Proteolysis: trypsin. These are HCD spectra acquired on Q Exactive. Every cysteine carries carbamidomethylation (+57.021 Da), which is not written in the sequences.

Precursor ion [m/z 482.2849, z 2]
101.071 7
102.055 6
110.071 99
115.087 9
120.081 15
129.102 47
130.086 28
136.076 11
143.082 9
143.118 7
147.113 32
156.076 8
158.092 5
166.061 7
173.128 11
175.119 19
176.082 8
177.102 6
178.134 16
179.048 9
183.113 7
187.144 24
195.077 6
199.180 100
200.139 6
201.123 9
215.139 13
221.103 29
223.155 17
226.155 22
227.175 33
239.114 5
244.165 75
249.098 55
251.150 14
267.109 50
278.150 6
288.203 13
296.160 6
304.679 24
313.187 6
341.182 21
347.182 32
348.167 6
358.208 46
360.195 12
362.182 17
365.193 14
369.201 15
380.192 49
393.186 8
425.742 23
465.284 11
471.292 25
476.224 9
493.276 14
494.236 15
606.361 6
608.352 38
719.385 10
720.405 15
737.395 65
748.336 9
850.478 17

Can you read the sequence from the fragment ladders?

The 2+ precursor ion, m/z 482.2849, has neutral mass 962.555 Da.

y fragments, read from the C-terminus, starting with one water and one proton (19.018):
y1 147.113: +128.095 = K
y2 244.165: +97.052 = P
y3 358.208: +114.043 = N
y4 471.292: +113.084 = L/I
y5 608.352: +137.060 = H
y6 737.395: +129.043 = E
y7 850.478: +113.083 = L/I
Subtract the last y ion from the whole peptide (MH+): 113.08 = L/I

The b ions, taken from the N-terminus, build up from a proton (1.007):
b2 227.175: +226.168 = a mass that would fit L/I + L/I
b4 493.276: +266.101 = a gap, perhaps E + H
b5 606.361: +113.085 = L/I
b6 720.405: +114.044 = N
Whole peptide (MH+, less water) minus the last b ion: 225.15 = a gap, perhaps K + P

The matching sequence is LLEHINPK, which has a calculated mass of 962.555 Da. Note that the steps do not separate L from I.

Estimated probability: 99%
Explained peaks: Imm-E (102.055) | Imm-H (110.071) | y1-H2O (129.102) | y1-NH3 (130.086) | y1 (147.113) | a2 (199.180) | internal-HI-CO (223.155) | y2-H2O (226.155) | b2 (227.175) | internal-EH-CO (239.114) | y2 (244.165) | internal-EH-H2O (249.098) | internal-HI (251.150) | internal-EH (267.109) | y5²⁺ (304.679) | y3-NH3 (341.182) | y3 (358.208) | y6-H2O²⁺ (360.195) | internal-LEH-H2O (362.182) | internal-HIN (365.193) | y6²⁺ (369.201) | internal-LEH (380.192) | y7²⁺ (425.742) | a4 (465.284) | y4 (471.292) | b4 (493.276) | internal-EHIN (494.236) | b5 (606.361) | y5 (608.352) | y6-H2O (719.385) | b6 (720.405) | y6 (737.395) | y7 (850.478)